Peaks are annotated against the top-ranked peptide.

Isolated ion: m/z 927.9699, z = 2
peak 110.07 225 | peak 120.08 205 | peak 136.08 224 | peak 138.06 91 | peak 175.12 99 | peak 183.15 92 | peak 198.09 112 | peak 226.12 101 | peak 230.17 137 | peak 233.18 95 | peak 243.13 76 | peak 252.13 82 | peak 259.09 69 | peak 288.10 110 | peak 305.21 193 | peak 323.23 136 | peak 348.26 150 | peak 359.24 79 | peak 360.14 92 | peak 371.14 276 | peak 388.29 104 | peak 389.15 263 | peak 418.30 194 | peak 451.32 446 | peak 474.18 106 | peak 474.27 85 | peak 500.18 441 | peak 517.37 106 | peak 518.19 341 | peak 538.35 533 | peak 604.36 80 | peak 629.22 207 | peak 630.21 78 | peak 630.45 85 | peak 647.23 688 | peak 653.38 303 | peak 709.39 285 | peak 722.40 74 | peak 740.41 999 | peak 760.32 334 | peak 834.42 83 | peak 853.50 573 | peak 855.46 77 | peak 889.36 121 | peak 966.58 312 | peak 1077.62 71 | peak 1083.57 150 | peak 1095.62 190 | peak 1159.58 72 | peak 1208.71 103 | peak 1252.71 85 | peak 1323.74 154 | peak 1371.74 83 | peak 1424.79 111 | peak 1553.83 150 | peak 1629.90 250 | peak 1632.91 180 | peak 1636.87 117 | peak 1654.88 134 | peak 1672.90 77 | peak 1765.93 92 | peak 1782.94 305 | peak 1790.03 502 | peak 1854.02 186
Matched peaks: y1 451.32, y2 538.35, y3 653.38, y4 740.41, y5 853.50, y6 966.58, y7 1095.62, y8 1208.71, b2 288.10, b3 389.15, b4 518.19, b5 647.23, b6 760.32, b7 889.36, y4-H2O 722.40, y7-H2O 1077.62, b3-H2O 371.14, b4-H2O 500.18, b5-H2O 629.22, b5-NH3 630.21, int EL 243.13, int EE 259.09, int TEE 360.14, int NTEE 474.18, whole tag 305.21
Peptide candidates:
1. [Acetyl]-MNTEELELLSDSK[TMTpro]	0.99
Elemental formula: C72[13C]7H132N16[15N]2O30S | Calculated mass: 1853.9253 Da | Share of listed intensity explained: 56% | Cleavages seen: 11 of 12 | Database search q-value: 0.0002 | Neutral mass: 1853.925 Da | Residues the ladder does not order: M1-N2

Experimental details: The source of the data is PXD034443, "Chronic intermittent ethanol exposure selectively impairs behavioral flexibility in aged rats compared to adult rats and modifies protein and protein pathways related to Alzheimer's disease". The sample originates from Rattus norvegicus. Sample conditions: material: hippocampus; time: aged (70 weeks old at start); tmt mix: ethanol gavage and water gavage rats; fraction: 10. Proteins were digested with trypsin. MS used: Q Exactive HF.